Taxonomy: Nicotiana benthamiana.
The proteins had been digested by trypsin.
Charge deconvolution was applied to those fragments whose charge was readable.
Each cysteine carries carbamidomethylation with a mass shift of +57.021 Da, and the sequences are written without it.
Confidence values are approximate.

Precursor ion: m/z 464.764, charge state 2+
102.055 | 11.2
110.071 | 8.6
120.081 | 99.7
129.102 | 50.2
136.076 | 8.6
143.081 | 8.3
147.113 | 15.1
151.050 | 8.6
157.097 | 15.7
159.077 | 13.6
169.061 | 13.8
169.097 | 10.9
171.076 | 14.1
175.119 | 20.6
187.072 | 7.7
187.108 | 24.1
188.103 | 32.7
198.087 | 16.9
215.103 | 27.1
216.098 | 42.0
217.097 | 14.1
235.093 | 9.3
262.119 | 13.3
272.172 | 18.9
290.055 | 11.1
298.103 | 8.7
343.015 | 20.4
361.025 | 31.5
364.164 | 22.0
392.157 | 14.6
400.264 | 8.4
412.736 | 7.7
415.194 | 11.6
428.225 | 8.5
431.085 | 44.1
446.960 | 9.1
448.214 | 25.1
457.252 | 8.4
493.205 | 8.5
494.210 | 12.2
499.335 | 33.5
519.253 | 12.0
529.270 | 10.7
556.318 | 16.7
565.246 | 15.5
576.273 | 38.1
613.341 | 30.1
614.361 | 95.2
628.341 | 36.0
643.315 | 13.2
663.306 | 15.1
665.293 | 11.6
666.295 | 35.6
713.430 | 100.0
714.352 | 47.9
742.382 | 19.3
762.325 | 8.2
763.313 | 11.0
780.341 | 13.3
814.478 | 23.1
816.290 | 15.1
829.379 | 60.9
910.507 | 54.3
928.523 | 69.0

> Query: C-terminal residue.
The residue is arginine (R).

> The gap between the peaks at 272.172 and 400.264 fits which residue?
The peaks are 128.092 apart, matching lysine (K) with residue mass 128.095.

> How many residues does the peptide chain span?
8 amino acid residues.

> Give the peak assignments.
713.430,y6
614.361,y5
928.523,precursor
216.098,b2
499.335,y4
188.103,a2
814.478,y7
175.119,y1
272.172,y2
198.087,b2-H2O
400.264,y3

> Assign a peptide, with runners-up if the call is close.
NTVDVKPR (very strong)

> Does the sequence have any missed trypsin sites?
Missed sites: 0.